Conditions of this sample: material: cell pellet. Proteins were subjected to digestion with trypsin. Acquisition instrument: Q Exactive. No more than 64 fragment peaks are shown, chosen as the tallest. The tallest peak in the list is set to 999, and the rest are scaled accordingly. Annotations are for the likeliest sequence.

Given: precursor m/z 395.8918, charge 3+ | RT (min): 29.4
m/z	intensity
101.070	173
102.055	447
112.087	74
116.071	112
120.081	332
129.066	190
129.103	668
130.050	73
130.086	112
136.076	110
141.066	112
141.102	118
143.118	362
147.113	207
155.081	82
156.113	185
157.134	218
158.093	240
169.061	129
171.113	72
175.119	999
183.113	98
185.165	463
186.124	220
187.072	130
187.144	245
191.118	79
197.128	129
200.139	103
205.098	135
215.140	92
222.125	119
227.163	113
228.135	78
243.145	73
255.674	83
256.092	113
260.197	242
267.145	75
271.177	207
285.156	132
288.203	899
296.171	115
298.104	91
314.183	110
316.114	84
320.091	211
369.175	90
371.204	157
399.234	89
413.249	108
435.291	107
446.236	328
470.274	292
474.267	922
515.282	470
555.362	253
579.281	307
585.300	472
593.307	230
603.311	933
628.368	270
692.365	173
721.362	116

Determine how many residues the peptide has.
A total of 11 residues.

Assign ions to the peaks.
[(175.119, "y_1+"), (603.311, "y_5+"), (474.267, "y_4+"), (288.203, "y_2+"), (585.300, "y_5-H2O+"), (102.055, "imm. E"), (470.274, "b_5+"), (158.093, "y_1-NH3+"), (186.124, "b_2+"), (271.177, "y_2-NH3+"), (101.070, "imm. Q"), (285.156, "internal QVG"), (296.171, "b_3-H2O+"), (314.183, "b_3+"), (413.249, "b_4+"), (298.104, "internal EGE-H2O"), (399.234, "y_3-H2O+"), (316.114, "internal EGE"), (112.087, "imm. R-NH3")]

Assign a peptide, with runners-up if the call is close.
GKQVGIEGELR, probability 95%

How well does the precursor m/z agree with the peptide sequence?
The error is +1.9 ppm, given a calculated m/z of 395.8911.

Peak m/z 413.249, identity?
The ion b_4+ accounts for m/z 413.249: the first 4 residues (GKQV), charge 1+.

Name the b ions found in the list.
b2, b3, b4 and b5.